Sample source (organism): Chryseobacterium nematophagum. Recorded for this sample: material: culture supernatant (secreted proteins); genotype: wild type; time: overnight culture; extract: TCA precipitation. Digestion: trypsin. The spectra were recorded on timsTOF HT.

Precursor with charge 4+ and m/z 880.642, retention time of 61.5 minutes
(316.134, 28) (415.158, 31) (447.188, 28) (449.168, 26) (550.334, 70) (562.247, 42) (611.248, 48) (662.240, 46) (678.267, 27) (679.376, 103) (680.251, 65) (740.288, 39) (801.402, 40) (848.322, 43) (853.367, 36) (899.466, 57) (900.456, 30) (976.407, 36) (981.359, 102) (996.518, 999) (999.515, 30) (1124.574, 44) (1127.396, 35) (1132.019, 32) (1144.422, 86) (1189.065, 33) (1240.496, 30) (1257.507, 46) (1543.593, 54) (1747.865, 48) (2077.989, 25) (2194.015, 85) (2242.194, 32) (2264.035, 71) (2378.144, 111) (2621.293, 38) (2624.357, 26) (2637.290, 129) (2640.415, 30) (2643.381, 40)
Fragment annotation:
550.334 y4
679.376 y5 +E
899.466 y7 +GY
996.518 y8 +P
1124.574 y9 +Q
1132.019 y19^2
680.251 b6
981.359 b8 +WD
1144.422 b9 +Y
1257.507 b10 +I
1543.593 b13 +DNG
662.240 b6-H2O
848.322 b7-H2O
1127.396 b9-NH3
415.158 DNGQ internal
447.188 PGYE internal
449.168 EGFD internal
Putative peptide: ESFSNDWDYIDNGQIEGFDYQPGYEYVLR 90%
PTMs: none | Calculated monoisotopic mass: 3518.5215 Da | Matched intensity: 64% | Cleavages seen: 10 of 28 | Protein's organism: Chryseobacterium nematophagum | Order taken from the database: E1-D6, W7-D8, D11-G13, Q14-Y20, G23-Y24, Y26-R29